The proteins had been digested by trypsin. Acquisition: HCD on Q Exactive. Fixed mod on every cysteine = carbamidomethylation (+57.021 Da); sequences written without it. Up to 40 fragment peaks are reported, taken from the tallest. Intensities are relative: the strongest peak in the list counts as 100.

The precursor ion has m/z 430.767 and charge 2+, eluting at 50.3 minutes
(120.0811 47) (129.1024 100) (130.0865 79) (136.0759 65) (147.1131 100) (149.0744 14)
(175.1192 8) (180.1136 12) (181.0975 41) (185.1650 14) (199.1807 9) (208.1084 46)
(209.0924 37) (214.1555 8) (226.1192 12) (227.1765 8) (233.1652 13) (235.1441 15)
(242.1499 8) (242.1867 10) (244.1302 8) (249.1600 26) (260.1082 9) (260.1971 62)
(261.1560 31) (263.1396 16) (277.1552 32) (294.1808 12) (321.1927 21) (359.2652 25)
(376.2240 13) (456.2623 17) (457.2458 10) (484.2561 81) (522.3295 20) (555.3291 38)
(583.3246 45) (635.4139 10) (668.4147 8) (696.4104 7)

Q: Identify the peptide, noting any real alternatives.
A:
1. QPLYVLK 99%

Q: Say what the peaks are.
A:
* 129.1024 = y1-H2O
* 130.0865 = y1-NH3
* 136.0759 = imm(Y)
* 147.1131 = y1
* 208.1084 = b2-H2O
* 209.0924 = b2-NH3
* 226.1192 = b2
* 235.1441 = internal YV-CO
* 242.1867 = y2-H2O
* 249.1600 = internal LY-CO
* 260.1971 = y2
* 263.1396 = internal YV
* 277.1552 = internal LY
* 321.1927 = b3-H2O
* 359.2652 = y3
* 376.2240 = internal LYV
* 484.2561 = b4-H2O
* 522.3295 = y4
* 583.3246 = b5-H2O
* 635.4139 = y5
* 696.4104 = b6-H2O

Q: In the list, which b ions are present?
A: b2.